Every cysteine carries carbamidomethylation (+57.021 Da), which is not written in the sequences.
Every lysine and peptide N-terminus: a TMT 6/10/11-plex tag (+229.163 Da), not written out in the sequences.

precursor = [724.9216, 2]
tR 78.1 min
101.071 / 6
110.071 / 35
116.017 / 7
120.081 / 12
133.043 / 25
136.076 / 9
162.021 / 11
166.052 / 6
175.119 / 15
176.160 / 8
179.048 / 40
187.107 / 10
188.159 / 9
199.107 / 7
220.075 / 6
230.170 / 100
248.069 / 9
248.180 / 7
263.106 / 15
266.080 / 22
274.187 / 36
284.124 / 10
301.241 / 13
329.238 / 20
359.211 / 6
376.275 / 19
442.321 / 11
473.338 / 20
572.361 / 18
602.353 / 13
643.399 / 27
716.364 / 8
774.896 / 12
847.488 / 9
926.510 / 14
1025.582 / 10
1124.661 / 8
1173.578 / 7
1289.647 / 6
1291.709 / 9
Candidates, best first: {"VLCPYNPK": "tentative"}
Measured neutral mass: 1447.829 Da
Peak annotations:
| m/z | ion |
|---|---|
| 133.043 | imm(C(cam)) |
| 136.076 | imm(Y) |
| 230.170 | intact tag |
| 301.241 | a1 |
| 329.238 | b1 |
| 376.275 | y1 |
| 442.321 | b2 |
| 602.353 | b3 |
| 847.488 | y5 |

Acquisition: Material from Equus caballus was analysed. Recorded for this sample: material: saliva; mixed conditions: acute abdominal disease and healthy horses with pooled internal standard. Digestion: trypsin. Instrument | Q Exactive Plus.